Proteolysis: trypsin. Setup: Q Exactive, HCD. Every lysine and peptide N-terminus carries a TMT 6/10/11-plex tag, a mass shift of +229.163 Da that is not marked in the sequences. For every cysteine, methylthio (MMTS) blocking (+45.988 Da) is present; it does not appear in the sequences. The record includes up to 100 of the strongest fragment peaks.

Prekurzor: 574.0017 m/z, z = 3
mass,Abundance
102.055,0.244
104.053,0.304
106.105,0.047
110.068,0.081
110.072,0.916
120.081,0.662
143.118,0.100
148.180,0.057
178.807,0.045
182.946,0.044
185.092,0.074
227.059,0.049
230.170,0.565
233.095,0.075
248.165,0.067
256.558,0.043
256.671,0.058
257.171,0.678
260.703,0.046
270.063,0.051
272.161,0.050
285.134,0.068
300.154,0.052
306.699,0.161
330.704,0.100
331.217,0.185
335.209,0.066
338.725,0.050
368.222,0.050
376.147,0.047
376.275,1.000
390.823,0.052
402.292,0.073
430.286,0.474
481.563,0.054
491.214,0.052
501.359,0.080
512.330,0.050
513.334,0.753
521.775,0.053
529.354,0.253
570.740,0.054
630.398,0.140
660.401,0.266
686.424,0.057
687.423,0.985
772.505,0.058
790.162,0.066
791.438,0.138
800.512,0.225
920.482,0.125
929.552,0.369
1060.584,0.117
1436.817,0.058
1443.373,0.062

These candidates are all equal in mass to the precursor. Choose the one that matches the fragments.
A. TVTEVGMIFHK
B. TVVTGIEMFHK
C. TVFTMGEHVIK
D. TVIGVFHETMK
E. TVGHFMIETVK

Option B.

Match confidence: secure, 99%
What each peak is: 376.275: y1, 687.423: b5, 110.072: immonium H, 513.334: y2, 257.171: y2++, 120.081: immonium F, 230.170: cleaved tag, 430.286: b2, 929.552: b7, 104.053: immonium M, 660.401: y3, 529.354: b3, 102.055: immonium E, 800.512: b6, 331.217: b1, 630.398: b4, 791.438: y4, 920.482: y5, 1060.584: b8, 330.704: y3++, 501.359: a3, 402.292: a2, 285.134: int. FH, 300.154: int. GIE, 272.161: int. TGI